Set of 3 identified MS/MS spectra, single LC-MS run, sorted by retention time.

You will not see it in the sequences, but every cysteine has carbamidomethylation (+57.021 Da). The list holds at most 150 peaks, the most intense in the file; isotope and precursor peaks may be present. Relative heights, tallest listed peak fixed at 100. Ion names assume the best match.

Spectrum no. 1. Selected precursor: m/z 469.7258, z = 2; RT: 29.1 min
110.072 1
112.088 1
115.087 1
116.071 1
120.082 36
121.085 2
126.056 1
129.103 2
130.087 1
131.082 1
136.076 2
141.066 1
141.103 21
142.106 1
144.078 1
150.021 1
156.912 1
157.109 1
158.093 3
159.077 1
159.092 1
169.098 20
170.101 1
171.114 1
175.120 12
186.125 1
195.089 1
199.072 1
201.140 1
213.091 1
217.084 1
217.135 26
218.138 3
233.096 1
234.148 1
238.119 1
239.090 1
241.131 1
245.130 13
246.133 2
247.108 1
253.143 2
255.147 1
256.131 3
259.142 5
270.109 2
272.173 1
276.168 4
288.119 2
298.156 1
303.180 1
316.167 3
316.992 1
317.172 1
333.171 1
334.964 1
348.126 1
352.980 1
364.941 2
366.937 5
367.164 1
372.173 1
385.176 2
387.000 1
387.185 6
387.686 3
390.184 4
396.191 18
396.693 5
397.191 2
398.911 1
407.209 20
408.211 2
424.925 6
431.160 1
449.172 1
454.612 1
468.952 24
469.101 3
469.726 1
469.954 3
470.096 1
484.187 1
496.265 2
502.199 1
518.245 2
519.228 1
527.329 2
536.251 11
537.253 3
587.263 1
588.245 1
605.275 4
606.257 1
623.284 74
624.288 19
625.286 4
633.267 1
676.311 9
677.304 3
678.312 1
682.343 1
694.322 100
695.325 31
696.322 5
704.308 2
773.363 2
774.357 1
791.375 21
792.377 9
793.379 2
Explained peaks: y1 at 175.120; y2 at 276.168; y3 at 407.209; y4 at 536.251; y5 at 623.284; y6 at 694.322; y7 at 791.375; y7++ at 396.191; b2 at 245.130; b3 at 316.167; y1-H2O at 157.109; y1-NH3 at 158.093; y2-NH3 at 259.142; y3-NH3 at 390.184; y4-H2O at 518.245; y4-NH3 at 519.228; y5-H2O at 605.275; y5-NH3 at 606.257; y6-H2O at 676.311; y7-H2O at 773.363; y7-H2O++ at 387.185; b3-H2O at 298.156; a2 at 217.135; precursor++ at 469.726; int. AS-CO at 131.082; int. AS-H2O at 141.066; int. PA-CO at 141.103; int. AS at 159.077; int. PA at 169.098; int. SE-H2O at 199.072; int. SE at 217.084; int. MT at 233.096; int. PAS-H2O at 238.119; int. PAS at 256.131; int. ASE-H2O at 270.109; int. ASE at 288.119; int. SEM at 348.126; int. PASE at 385.176; int. SEMT at 449.172; imm. R-NH3 at 112.088; imm. F at 120.082; imm. F M+1 at 121.085; int. PA-CO M+1 at 142.106; int. PA M+1 at 170.101; a2 M+1 at 218.138; b2 M+1 at 246.133; b3 M+1 at 317.172; y7-H2O++ M+1 at 387.686; y7++ M+1 at 396.693; y7++ M+2 at 397.191; y3 M+1 at 408.211; y4 M+1 at 537.253; y5 M+1 at 624.288; y5 M+2 at 625.286; y6 M+1 at 695.325; y6 M+2 at 696.322; y7 M+1 at 792.377; y7 M+2 at 793.379
First choice: FPASEMTR
Probability correct: 99%
Elemental formula: C40H63N11O13S | Explained intensity: 87% | Precursor neutral mass: 937.437 Da | Residues the ladder does not order: none

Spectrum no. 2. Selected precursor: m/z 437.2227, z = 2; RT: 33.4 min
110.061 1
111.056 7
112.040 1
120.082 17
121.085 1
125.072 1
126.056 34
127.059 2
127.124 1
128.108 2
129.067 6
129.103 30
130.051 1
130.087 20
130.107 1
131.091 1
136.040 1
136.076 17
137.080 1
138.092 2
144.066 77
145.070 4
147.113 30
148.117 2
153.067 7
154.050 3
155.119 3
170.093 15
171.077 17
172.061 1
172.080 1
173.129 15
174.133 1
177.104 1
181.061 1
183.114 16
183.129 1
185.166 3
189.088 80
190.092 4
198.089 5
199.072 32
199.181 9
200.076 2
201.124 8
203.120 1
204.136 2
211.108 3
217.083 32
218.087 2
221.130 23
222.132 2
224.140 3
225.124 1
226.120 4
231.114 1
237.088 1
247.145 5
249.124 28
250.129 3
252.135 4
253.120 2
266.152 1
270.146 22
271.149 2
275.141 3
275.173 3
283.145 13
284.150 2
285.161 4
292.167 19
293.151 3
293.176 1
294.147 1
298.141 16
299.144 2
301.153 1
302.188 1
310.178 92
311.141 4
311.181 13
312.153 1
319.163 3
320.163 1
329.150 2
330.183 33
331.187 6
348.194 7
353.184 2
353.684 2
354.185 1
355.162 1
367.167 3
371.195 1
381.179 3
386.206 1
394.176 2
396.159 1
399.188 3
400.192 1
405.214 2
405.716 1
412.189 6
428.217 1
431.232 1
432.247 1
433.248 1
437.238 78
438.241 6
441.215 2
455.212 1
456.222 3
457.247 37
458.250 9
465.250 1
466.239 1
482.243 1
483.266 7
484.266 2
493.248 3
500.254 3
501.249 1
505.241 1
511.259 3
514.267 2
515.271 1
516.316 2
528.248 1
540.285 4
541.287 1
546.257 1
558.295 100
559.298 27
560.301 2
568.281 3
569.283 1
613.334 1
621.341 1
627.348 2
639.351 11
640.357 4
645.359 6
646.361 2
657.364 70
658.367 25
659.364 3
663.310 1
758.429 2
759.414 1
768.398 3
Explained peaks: y1 at 147.113; y2 at 310.178; y3 at 457.247; y4 at 558.295; y5 at 657.364; b2 at 217.083; y1-H2O at 129.103; y1-NH3 at 130.087; y2-H2O at 292.167; y2-NH3 at 293.151; y4-H2O at 540.285; y5-H2O at 639.351; y6-NH3++ at 371.195; b2-H2O at 199.072; b3-H2O at 298.141; b4-H2O at 399.188; b5-H2O at 546.257; a2 at 189.088; precursor-H2O++ at 428.217; int. TV-CO at 173.129; int. TV-H2O at 183.114; int. TV at 201.124; int. TF-CO at 221.130; int. TF-H2O at 231.114; int. TF at 249.124; int. FY-CO at 283.145; int. FY at 311.141; int. VTF-H2O at 330.183; int. VTF at 348.194; int. TFY-H2O at 394.176; int. TFY at 412.189; int. VTFY at 511.259; imm. F at 120.082; imm. Y at 136.076; imm. F M+1 at 121.085; y1-H2O M+1 at 130.107; y1-NH3 M+1 at 131.091; imm. Y M+1 at 137.080; y1 M+1 at 148.117; int. TV-CO M+1 at 174.133; a2 M+1 at 190.092; b2-H2O M+1 at 200.076; b2 M+1 at 218.087; int. TF-CO M+1 at 222.132; int. TF M+1 at 250.129; int. FY-CO M+1 at 284.150; b3-H2O M+1 at 299.144; y2 M+1 at 311.181; int. VTF-H2O M+1 at 331.187; b4-H2O M+1 at 400.192; y3 M+1 at 458.250; y4-H2O M+1 at 541.287; y4 M+1 at 559.298; y4 M+2 at 560.301; y5-H2O M+1 at 640.357; y5 M+1 at 658.367; y5 M+2 at 659.364
First choice: DTVTFYK
Probability correct: 99%
Elemental formula: C41H60N8O13 | Explained intensity: 67% | Precursor neutral mass: 872.431 Da | Residues the ladder does not order: D1-T2

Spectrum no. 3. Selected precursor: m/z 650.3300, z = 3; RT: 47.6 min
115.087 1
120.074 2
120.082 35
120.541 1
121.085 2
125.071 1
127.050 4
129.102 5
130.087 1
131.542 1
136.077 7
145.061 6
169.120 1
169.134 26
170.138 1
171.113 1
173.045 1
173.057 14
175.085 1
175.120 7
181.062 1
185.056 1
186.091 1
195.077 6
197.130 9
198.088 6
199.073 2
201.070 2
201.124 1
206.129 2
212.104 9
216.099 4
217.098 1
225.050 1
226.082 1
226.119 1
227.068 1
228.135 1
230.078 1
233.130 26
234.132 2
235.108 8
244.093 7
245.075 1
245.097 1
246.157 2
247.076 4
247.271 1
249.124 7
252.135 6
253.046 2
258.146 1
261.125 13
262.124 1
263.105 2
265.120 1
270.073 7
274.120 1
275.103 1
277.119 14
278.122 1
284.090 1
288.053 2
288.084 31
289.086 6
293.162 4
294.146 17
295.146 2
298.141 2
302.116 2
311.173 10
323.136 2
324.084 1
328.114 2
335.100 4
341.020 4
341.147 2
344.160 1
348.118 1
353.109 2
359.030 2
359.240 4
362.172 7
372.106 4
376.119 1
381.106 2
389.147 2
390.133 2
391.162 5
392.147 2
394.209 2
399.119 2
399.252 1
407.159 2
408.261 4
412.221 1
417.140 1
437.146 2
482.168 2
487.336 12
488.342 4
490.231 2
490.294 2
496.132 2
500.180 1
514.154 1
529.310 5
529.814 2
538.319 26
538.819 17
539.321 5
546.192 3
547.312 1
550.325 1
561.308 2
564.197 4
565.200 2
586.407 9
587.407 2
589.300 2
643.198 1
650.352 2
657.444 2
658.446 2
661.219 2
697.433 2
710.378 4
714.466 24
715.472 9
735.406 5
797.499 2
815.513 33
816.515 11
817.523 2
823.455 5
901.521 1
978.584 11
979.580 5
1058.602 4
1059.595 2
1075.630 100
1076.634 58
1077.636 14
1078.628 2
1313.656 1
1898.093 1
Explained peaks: y5 at 487.336; y6 at 586.407; y7 at 657.444; y8 at 714.466; y9 at 815.513; y9++ at 408.261; y10 at 978.584; y11 at 1075.630; y11++ at 538.319; b2 at 173.057; b3 at 288.084; b5 at 564.197; y8-NH3 at 697.433; y9-H2O at 797.499; y9-H2O++ at 399.252; y11-NH3 at 1058.602; y11-H2O++ at 529.310; b3-H2O at 270.073; b4-H2O at 417.140; b5-H2O at 546.192; b6-NH3 at 661.219; a2 at 145.061; int. PV-CO at 169.134; int. AV at 171.113; int. PV at 197.130; int. NP at 212.104; int. EN-CO at 216.099; int. EN-H2O at 226.082; int. GAV at 228.135; int. PY-CO at 233.130; int. DF-CO at 235.108; int. EN at 244.093; int. FE-CO at 249.124; int. PY at 261.125; int. DF at 263.105; int. YT at 265.120; int. FE at 277.119; int. NPV at 311.173; int. ENP-H2O at 323.136; int. ENP at 341.147; int. PYT at 362.172; int. FEN at 391.162; int. DFE at 392.147; int. PYTGA at 490.231; int. PYTGAV at 589.300; imm. F at 120.082; imm. Y at 136.077; imm. F M+1 at 121.085; int. PV-CO M+1 at 170.138; int. PY-CO M+1 at 234.132; int. EN M+1 at 245.097; int. FE M+1 at 278.122; b3 M+1 at 289.086; y5 M+1 at 488.342; y11-H2O++ M+1 at 529.814; y11++ M+1 at 538.819; y11++ M+2 at 539.321; b5 M+1 at 565.200; y6 M+1 at 587.407; y7 M+1 at 658.446; y8 M+1 at 715.472; y9 M+1 at 816.515; y9 M+2 at 817.523; y10 M+1 at 979.580; y11 M+1 at 1076.634; y11 M+2 at 1077.636
First choice: DGDFENPVPYTGAVKVGAI
Probability correct: 90%
Elemental formula: C88H133N21O29 | Explained intensity: 78% | Precursor neutral mass: 1947.968 Da | Residues the ladder does not order: D1-G2, F4-E5, N6-V8, K15-I19

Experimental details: The sample under study is from Homo sapiens. Precursors were fragmented using HCD.